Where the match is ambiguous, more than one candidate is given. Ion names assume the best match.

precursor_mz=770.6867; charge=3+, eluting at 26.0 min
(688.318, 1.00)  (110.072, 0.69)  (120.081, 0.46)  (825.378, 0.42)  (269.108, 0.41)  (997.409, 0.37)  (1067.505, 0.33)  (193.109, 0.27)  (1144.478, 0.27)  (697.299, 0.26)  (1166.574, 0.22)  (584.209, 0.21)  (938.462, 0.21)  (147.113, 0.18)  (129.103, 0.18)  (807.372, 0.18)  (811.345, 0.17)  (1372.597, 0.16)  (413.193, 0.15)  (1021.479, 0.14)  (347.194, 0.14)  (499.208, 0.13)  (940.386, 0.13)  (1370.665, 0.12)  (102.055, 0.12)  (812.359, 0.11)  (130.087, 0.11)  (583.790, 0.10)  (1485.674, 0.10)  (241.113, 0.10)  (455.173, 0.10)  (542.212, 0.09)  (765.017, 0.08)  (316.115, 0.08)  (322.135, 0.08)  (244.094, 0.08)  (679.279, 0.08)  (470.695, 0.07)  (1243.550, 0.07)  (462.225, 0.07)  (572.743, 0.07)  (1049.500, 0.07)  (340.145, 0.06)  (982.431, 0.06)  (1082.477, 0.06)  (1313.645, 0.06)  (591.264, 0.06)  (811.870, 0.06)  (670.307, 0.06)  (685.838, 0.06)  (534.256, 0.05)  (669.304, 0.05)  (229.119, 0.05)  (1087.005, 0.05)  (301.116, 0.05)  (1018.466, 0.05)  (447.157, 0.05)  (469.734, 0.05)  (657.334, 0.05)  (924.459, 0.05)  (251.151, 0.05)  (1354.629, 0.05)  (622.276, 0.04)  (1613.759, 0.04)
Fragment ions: 147.113 is y1 +K, 347.194 is y3 +AE, 462.225 is y4 +D, 591.264 is y5 +E, 688.318 is y6 +P, 825.378 is y7 +H, 413.193 is y7++, 938.462 is y8 +I, 469.734 is y8++, 1067.505 is y9 +E, 534.256 is y9++, 1166.574 is y10 +V, 583.790 is y10++, 1313.645 is y11 +F, 1370.665 is y12 +G, 685.838 is y12++, 1613.759 is y14 +NE, 807.372 is y14++, 1021.479 is y18++, 1087.005 is y19++ +M, 269.108 is b2 +HM, 340.145 is b3 +A, 455.173 is b4 +D, 697.299 is b6 +EI, 811.345 is b7 +N, 940.386 is b8 +E, 470.695 is b8++, 997.409 is b9 +G, 499.208 is b9++, 1144.478 is b10 +F, 572.743 is b10++, 1243.550 is b11 +V, 622.276 is b11++, 1372.597 is b12 +E, 1485.674 is b13 +I, 811.870 is b14++ +H, 982.431 is b17++ +PED, 1082.477 is b19++ +AE, 129.103 is y1-H2O, 130.087 is y1-NH3, 670.307 is y6-H2O, 1049.500 is y9-H2O, 322.135 is b3-H2O, 241.113 is a2, 669.304 is a6, 765.017 is parent-NH3+++, 229.119 is internal VE, 244.094 is internal NE, 251.151 is internal IH, 301.116 is internal NEG, 316.115 is internal ADE, 447.157 is internal MADE, 542.212 is internal PEDAE, 102.055 is imm(E), 110.072 is imm(H), 120.081 is imm(F)
Candidates, best first:
- HMADEINEGFVEIHPEDAEK, probability 99%
Share of listed intensity explained: 91%
Protein's organism: Methanococcus maripaludis

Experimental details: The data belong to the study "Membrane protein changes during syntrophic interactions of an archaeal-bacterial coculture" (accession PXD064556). Species in the dataset: Nitratidesulfovibrio vulgaris str. Hildenborough and Methanococcus maripaludis S2. Sample conditions: material: whole cells; medium: CCMA medium, anaerobic, 37 °C; time: stationary phase. Digestion was done with trypsin. The spectra come from Orbitrap Exploris 480, and fragmentation was by HCD.